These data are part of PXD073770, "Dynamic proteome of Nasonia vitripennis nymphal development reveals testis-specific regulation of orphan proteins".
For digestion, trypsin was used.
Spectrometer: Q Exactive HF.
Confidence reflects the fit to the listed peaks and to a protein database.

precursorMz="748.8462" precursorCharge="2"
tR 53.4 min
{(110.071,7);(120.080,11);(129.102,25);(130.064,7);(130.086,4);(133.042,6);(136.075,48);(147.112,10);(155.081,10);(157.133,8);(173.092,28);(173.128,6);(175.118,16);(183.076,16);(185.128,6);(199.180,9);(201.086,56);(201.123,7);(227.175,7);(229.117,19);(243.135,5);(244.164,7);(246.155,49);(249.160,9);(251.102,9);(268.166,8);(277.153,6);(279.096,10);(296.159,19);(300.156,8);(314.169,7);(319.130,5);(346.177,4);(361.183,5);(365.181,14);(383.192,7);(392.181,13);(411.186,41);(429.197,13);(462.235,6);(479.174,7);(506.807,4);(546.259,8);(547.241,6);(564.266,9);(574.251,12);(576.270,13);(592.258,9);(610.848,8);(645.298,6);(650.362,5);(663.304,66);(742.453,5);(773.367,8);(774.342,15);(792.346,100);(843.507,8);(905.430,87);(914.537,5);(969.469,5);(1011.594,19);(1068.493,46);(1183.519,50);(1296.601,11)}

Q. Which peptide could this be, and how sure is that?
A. EALDYLESNTDAR (0.99)

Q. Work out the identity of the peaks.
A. Y immonium at 136.075; int(AL-CO) at 157.133; a2 at 173.092; y1 at 175.118; b2-H2O at 183.076; int(AL) at 185.128; b2 at 201.086; int(LD-CO) at 201.123; int(LD) at 229.117; int(LE) at 243.135; y2 at 246.155; int(YL-CO) at 249.160; int(DY-CO) at 251.102; int(YL) at 277.153; int(DY) at 279.096; b3-H2O at 296.159; int(ALD) at 300.156; b3 at 314.169; y3 at 361.183; int(LDY) at 392.181; b4-H2O at 411.186; b4 at 429.197; a5 at 564.266; b5-H2O at 574.251; y5 at 576.270; b5 at 592.258; y6-H2O at 645.298; y6 at 663.304; y7-H2O at 774.342; y7 at 792.346; y8 at 905.430; y9 at 1068.493; y10 at 1183.519; y11 at 1296.601

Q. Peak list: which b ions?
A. b2, b3, b4 and b5.